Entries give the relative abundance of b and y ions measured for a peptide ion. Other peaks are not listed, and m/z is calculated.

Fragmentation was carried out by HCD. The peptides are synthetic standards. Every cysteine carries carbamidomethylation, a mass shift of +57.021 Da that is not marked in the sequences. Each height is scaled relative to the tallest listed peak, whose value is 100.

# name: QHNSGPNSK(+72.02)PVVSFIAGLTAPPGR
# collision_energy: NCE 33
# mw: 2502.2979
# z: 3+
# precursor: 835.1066
"MZ","Abundance (%)","annotation"
"175.1190","75","y(1)"
"311.1406","9","b(6)(2+)"
"426.2459","100","y(4)"
"497.2831","41","y(5)"
"598.3307","43","y(6)"
"711.4148","15","y(7)"
"768.4363","86","y(8)"
"839.4734","85","y(9)"
"841.4854","13","y(16)(2+)"
"952.5574","36","y(10)"
"1099.6259","13","y(11)"
"1186.6578","39","y(12)"
"1285.7263","11","y(13)"
"1481.8475","11","y(15)"

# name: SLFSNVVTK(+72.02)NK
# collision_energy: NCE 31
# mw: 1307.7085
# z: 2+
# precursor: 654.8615
"MZ","Abundance (%)","annotation"
"147.1128","12","y(1)"
"201.1234","100","b(2)"
"261.1557","27","y(2)"
"348.1918","21","b(3)"
"435.2238","4","b(4)"
"461.2718","39","y(3)"
"481.2693","4","y(8)(2+)"
"549.2667","1","b(5)"
"554.8035","9","y(9)(2+)"
"562.3195","56","y(4)"
"611.3455","1","y(10)(2+)"
"648.3351","12","b(6)"
"661.3879","78","y(5)"
"747.4036","1","b(7)"
"760.4564","24","y(6)"
"874.4993","27","y(7)"
"961.5313","71","y(8)"
"1048.5674","4","b(9)"
"1108.5997","43","y(9)"

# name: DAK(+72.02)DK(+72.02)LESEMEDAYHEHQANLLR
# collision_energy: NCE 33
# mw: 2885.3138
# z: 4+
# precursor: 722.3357
"MZ","Abundance (%)","annotation"
"175.1190","29","y(1)"
"187.0713","13","b(2)"
"288.2030","10","y(2)"
"351.6689","7","b(5)(2+)"
"387.1874","77","b(3)"
"401.2871","7","y(3)"
"426.2459","7","y(7)(2+)"
"451.2337","2","y(11)(3+)"
"502.2144","26","b(4)"
"515.3300","17","y(4)"
"559.2967","47","y(9)(2+)"
"576.2704","8","y(14)(3+)"
"586.3671","30","y(5)"
"640.8284","27","y(10)(2+)"
"676.3469","50","y(11)(2+)"
"679.2861","5","b(16)(3+)"
"702.3304","60","b(5)"
"714.4257","39","y(6)"
"733.8604","91","y(12)(2+)"
"798.3817","79","y(13)(2+)"
"815.4146","26","b(6)"
"851.4846","65","y(7)"
"863.9019","100","y(14)(2+)"
"928.4232","30","y(15)(2+)"
"944.4571","7","b(7)"
"971.9392","95","y(16)(2+)"
"980.5272","62","y(8)"
"1018.4255","8","b(16)(2+)"
"1036.4606","53","y(17)(2+)"
"1093.0026","30","y(18)(2+)"
"1117.5861","46","y(9)"
"1280.6494","16","y(10)"
"1351.6865","8","y(11)"
"1466.7135","6","y(12)"
"1595.7561","3","y(13)"

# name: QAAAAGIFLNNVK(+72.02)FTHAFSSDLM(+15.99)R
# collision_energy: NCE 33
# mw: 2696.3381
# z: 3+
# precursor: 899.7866
"MZ","Abundance (%)","annotation"
"175.1190","100","y(1)"
"200.1030","62","b(2)"
"271.1401","85","b(3)"
"342.1772","53","b(4)"
"413.2143","9","b(5)"
"435.2384","29","y(3)"
"470.2358","13","b(6)"
"540.2505","11","y(9)(2+)"
"583.3198","10","b(7)"
"724.3294","22","y(6)"
"764.3666","24","y(12)(2+)"
"813.9009","12","y(13)(2+)"
"870.9223","14","y(14)(2+)"
"871.3978","41","y(7)"
"927.9438","33","y(15)(2+)"
"942.4349","42","y(8)"
"984.4858","34","y(16)(2+)"
"1058.0200","38","y(17)(2+)"
"1079.4939","43","y(9)"
"1114.5620","9","y(18)(2+)"
"1143.0728","25","y(19)(2+)"
"1178.5913","11","y(20)(2+)"
"1180.5415","40","y(10)"
"1327.6100","45","y(11)"
"1527.7261","36","y(12)"
"1626.7944","10","y(13)"
"1740.8374","8","y(14)"
"1854.8802","6","y(15)"

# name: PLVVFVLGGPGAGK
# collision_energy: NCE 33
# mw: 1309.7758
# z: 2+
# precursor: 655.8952
"MZ","Abundance (%)","annotation"
"147.1128","7","y(1)"
"204.1343","9","y(2)"
"211.1441","100","b(2)"
"275.1714","4","y(3)"
"310.2125","67","b(3)"
"332.1928","3","y(4)"
"409.2809","20","b(4)"
"429.2456","37","y(5)"
"486.2671","27","y(6)"
"543.2885","59","y(7)"
"556.3494","15","b(5)"
"655.4178","91","b(6)"
"656.3726","42","y(8)"
"755.4410","30","y(9)"
"902.5094","56","y(10)"
"1001.5778","47","y(11)"
"1100.6462","34","y(12)"
"1213.7303","7","y(13)"

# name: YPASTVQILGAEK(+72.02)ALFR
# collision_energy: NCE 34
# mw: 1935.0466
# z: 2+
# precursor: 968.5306
"MZ","Abundance (%)","annotation"
"175.1190","20","y(1)"
"261.1234","27","b(2)"
"322.1874","7","y(2)"
"332.1605","16","b(3)"
"419.1925","8","b(4)"
"435.2714","4","y(3)"
"506.3085","6","y(4)"
"520.2402","7","b(5)"
"619.3086","7","b(6)"
"706.4246","13","y(5)"
"747.3672","12","b(7)"
"835.4672","9","y(6)"
"860.4512","4","b(8)"
"886.9989","2","y(16)(2+)"
"906.5043","14","y(7)"
"963.5258","82","y(8)"
"973.5353","2","b(9)"
"1076.6099","100","y(9)"
"1189.6940","53","y(10)"
"1317.7526","75","y(11)"
"1416.8209","34","y(12)"
"1517.8687","25","y(13)"
"1604.9006","25","y(14)"
"1675.9377","23","y(15)"
"1772.9905","1","y(16)"